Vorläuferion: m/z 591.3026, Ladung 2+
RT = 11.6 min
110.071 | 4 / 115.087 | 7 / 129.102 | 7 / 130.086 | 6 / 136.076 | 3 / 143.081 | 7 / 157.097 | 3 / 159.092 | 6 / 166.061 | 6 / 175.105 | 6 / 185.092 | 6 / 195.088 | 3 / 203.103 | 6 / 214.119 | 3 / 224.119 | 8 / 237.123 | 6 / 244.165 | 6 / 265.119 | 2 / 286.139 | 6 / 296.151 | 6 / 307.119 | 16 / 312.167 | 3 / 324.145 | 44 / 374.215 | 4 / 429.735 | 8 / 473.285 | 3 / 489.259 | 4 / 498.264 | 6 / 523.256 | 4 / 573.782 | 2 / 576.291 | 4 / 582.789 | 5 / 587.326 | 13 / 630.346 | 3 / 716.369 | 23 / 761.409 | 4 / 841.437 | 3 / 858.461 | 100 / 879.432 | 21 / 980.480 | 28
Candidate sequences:
  WHPGKGVGMGR (fairly confident, 90%)
Molecular formula: C52H80N18O12S
Monoisotopic mass: 1180.5924 Da
Matched intensity: 50%
Bond coverage: 4 of 10
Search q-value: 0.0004
Measured neutral mass: 1180.591 Da
Residues the ladder does not order: G4-K5, G6-R11
Annotation: y9 (858.46) | b2 (324.15) | y9++ (429.74) | internal GV-CO (129.10) | a2 (296.15) | W immonium (159.09) | y10++ (498.26) | precursor-NH3++ (582.79) | y8 (761.41) | y6 (576.29) | H immonium (110.07) | y9-NH3 (841.44) | internal GV (157.10) | internal GVG (214.12)

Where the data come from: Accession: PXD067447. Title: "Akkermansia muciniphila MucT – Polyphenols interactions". The sample originates from Akkermansia muciniphila ATCC BAA-835. The protein sample was treated with trypsin for digestion. Instrument used: Orbitrap Exploris 480. Fragmentation used: HCD.